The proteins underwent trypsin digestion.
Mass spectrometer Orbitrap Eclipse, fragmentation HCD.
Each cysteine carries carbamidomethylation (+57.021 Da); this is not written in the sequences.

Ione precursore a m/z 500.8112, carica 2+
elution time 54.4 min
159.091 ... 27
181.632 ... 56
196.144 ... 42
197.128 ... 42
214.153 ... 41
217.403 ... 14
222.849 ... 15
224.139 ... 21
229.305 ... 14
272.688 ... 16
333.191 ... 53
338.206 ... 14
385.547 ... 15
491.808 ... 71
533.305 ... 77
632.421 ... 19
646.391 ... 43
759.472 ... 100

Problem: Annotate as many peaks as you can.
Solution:
- 159.09: imm. W
- 214.15: a2
- 224.14: b2-H2O
- 333.19: y2
- 338.21: b3-NH3
- 491.81: parent-H2O 2+
- 533.31: y4
- 646.39: y5
- 759.47: y6

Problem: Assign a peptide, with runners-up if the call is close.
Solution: QILLSLWK - secure

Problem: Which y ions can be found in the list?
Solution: y2, y4, y5 and y6.

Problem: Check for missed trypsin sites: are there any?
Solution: None were missed.

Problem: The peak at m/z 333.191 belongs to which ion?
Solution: m/z 333.191 is labelled y2, which refers to the last 2 residues (WK), charge 1+.